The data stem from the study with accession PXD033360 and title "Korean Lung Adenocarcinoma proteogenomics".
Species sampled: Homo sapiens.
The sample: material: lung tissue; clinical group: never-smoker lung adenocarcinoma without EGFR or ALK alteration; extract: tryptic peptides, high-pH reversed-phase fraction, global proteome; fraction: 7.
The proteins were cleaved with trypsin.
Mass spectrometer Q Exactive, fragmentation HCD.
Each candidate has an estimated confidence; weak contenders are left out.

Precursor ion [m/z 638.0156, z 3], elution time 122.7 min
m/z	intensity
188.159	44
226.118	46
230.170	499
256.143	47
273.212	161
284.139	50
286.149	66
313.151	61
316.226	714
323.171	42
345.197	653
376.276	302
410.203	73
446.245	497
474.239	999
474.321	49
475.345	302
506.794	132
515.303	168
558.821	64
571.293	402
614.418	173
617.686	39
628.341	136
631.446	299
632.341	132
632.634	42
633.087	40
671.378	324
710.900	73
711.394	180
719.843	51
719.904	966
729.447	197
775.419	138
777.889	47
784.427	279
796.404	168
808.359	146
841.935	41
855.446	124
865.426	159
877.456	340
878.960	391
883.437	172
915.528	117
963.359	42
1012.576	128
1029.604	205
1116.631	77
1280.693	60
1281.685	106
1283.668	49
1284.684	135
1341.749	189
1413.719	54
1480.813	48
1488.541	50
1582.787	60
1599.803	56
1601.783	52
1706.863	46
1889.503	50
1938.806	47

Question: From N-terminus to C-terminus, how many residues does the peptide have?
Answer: 12 amino acid residues.

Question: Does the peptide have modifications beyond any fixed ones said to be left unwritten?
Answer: Yep: a TMT 6/10/11-plex tag on the N-terminus and a TMT 6/10/11-plex tag on K12.

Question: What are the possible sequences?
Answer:
  (tmt)-DEPPQSPWDRVK(tmt) (99%)

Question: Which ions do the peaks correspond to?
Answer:
b2+ 474.239
y10++ 719.904
y3++ 316.226
b1+ 345.197
tag ion 230.170
a2+ 446.245
b3+ 571.293
y9++ 671.378
y1+ 376.276
y2+ 475.345
y3+ 631.446
y11++ 784.427
y6+ 1029.604
y4-NH3+ 729.447
y9+ 1341.749
y10-NH3++ 711.394
y3-NH3+ 614.418
b6+ 883.437
b5+ 796.404
y6++ 515.303
b6-H2O+ 865.426
y11-H2O++ 775.419
prec-NH3+++ 632.341
y6-NH3++ 506.794
y6-NH3+ 1012.576
a6+ 855.446
y5-NH3+ 915.528
y7+ 1116.631
int PPQS 410.203
y10-H2O++ 710.900
y7++ 558.821
int PQS 313.151
int PW 284.139
int PW-CO 256.143
int PQ 226.118
int PPQ 323.171

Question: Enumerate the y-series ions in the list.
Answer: y1, y2, y3, y6, y7, y9, y10 and y11.

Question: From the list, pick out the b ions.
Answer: b1, b2, b3, b5 and b6.

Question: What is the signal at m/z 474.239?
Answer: m/z 474.239, ion b2+, the first 2 residues (DE), charge 1+.

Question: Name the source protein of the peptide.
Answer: Apolipoprotein A-I (APOA1, P02647), residues 25 to 36.